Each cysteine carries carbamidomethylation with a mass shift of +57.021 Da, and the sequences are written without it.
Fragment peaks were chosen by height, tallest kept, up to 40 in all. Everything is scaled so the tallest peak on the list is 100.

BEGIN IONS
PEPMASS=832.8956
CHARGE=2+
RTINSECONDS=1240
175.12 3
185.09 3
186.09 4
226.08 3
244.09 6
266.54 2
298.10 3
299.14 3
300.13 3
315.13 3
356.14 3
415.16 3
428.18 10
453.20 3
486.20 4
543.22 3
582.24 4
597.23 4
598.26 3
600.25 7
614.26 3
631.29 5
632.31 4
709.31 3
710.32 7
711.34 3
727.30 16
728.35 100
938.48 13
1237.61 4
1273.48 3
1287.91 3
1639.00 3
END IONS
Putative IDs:
- [+42.0106]-AANEGNQPIPPEEEK [90%]
Molecular formula: C70H109N19O28; Cleavages seen: 6 of 14; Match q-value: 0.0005
Matched peaks:
ion	m/z
y5	631.29
y6	728.35
y8	938.48
y11	1237.61
b2	185.09
b3	299.14
b4	428.18
b7	727.30
int(AN)	186.09
int(NE-18)	226.08
int(NE)	244.09
int(GNQ)	300.13
int(ANE)	315.13
int(PPEE)	453.20
int(PPEEE)	582.24

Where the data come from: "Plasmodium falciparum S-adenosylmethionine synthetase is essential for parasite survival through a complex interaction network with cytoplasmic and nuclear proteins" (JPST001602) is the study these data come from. Sample details: organism: Plasmodium falciparum; strain: NF54; extract: streptavidin pull-down of biotinylated proteins; method: nanoLC-MS/MS Orbitrap Exploris 480 DDA positive mode. The digesting enzyme was trypsin. The fragmentation method was HCD.